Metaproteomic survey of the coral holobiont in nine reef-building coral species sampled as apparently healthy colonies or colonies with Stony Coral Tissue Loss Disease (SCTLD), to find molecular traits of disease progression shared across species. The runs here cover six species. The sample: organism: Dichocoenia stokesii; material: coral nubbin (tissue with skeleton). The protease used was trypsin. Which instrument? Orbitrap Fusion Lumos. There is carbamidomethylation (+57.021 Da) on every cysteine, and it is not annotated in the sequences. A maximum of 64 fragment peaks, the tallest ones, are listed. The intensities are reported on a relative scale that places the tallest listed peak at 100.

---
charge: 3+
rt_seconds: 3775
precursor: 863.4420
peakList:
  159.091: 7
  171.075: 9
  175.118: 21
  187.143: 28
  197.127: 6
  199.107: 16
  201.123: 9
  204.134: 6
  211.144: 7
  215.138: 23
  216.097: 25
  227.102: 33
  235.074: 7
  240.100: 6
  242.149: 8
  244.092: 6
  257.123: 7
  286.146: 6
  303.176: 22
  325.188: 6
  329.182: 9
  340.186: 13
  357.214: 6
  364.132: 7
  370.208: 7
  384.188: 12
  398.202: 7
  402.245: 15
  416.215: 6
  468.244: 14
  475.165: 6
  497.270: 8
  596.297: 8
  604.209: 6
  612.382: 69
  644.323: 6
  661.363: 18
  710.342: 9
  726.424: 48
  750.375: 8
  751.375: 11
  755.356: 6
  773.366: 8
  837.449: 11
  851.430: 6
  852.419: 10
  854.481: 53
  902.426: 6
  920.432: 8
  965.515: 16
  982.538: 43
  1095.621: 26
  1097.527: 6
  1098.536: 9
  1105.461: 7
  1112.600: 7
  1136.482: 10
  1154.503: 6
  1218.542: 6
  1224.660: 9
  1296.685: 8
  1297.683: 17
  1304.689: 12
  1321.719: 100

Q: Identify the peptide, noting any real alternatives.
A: SGSLSVEEFMSLPELQQNPLVQR (confidence 99%)

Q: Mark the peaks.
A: y11 1321.719; y5 612.382; y7 854.481; y6 726.424; y8 982.538; internal PE 227.102; y9 1095.621; y2 303.176; y1 175.118; y11^2 661.363; internal PE-CO 199.107; y8-NH3 965.515; y3 402.245; internal PELQ 468.244; internal LPE 340.186; y11-NH3 1304.689; y7-NH3 837.449; b11-H2O 1136.482; internal SL 201.123; internal PELQQN 710.342; y10 1224.660; internal LQ 242.149; internal PELQQ 596.297; internal LP 211.144; internal QQ 257.123; internal LQQ 370.208; internal NPL 325.188; b11 1154.503

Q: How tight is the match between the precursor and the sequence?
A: A theoretical m/z of 863.4390 puts the error at +3.5 ppm.

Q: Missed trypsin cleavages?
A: Missed sites: 0.

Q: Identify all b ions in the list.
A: b11.

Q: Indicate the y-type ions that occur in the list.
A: y1, y2, y3, y5, y6, y7, y8, y9, y10 and y11.